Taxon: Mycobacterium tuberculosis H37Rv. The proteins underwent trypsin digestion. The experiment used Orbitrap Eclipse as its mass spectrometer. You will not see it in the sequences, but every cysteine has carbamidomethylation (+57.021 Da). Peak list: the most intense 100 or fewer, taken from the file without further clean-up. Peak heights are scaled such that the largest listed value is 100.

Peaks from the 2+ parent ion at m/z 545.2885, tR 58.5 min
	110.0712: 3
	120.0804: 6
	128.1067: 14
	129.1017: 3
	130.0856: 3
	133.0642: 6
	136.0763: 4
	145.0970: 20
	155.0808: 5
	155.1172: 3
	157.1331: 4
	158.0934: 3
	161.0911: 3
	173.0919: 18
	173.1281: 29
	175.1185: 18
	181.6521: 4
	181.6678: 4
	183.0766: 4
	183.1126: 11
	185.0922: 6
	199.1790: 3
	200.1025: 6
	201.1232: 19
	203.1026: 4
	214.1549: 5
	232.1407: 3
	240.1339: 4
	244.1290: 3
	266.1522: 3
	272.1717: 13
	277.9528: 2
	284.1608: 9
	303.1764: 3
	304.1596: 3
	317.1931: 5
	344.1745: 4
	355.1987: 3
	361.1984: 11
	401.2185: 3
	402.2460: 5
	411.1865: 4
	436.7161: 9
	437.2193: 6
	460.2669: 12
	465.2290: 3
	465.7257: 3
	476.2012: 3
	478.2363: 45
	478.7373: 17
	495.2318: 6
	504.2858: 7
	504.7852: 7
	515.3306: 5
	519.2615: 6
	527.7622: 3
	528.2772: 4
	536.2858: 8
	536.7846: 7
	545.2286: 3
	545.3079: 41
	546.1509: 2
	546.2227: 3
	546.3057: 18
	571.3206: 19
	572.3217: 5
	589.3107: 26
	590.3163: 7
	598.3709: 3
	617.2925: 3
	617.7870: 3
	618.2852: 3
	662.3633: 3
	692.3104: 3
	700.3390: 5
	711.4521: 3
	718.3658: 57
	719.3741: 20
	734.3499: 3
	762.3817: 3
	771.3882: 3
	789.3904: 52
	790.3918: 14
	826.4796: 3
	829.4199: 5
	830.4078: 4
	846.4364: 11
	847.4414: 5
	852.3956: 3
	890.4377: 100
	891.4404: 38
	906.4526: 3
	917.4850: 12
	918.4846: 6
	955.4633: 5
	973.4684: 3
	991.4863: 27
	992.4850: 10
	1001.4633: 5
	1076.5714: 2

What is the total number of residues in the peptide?
10 residues.

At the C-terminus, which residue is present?
R (arginine).

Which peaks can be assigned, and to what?
y1	175.1185
y2	272.1717
y3	401.2185
y5	571.3206
y8	917.4850
b2	173.0919
b3	244.1290
b5	519.2615
y1-NH3	158.0934
y7-NH3	829.4199
b2-H2O	155.0808
a2	145.0970
parent-H2O(2+)	536.2858
immonium F	120.0804
parent-H2O(2+) iso1	536.7846
y5 iso1	572.3217
y8 iso1	918.4846

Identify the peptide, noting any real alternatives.
TAAQFGIEPR (99%)
Apparently also in the isolation window: VTTAEEVWR, charge 2, m/z 545.78; its peaks: b2 201.1232, y2 361.1984, y3 460.2669, y4 589.3107, y6 789.3904, y7 890.4377, y8 991.4863